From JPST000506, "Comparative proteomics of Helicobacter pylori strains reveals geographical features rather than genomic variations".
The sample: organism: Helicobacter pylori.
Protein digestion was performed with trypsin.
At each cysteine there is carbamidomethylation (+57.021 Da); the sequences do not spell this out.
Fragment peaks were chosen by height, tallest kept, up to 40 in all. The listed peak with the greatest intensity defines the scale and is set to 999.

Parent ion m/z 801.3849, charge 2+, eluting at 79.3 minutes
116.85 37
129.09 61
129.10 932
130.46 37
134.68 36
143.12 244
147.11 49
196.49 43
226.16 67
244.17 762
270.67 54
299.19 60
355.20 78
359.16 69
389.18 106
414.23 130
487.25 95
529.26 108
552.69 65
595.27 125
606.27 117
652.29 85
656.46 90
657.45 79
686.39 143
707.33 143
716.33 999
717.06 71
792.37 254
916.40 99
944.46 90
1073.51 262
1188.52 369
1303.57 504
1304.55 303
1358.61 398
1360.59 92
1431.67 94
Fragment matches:
147.11 y1 +K
244.17 y2 +P
487.25 y4 +NE
686.39 y6 +AK
944.46 y8 +EE
1073.51 y9 +E
1188.52 y10 +D
1303.57 y11 +D
652.29 y11^2
1431.67 y12 +K
716.33 y12^2
414.23 b4
529.26 b5 +D
916.40 b8 +EEE
1358.61 b12
129.10 y1-18
226.16 y2-18
355.20 y3-18
707.33 y12-18^2
143.12 a2
792.37 precursor-18^2
359.16 int. KDD
Rank 1: AVKDDEEEAKNEPK
P(correct): 99%
Formula: C66H108N18O28
Calculated mass: 1600.7580 Da
Cleavages seen: 9 of 13
Measured neutral mass: 1600.755 Da
Stretches of unproven order: A1-V2, A9-K10, N11-E12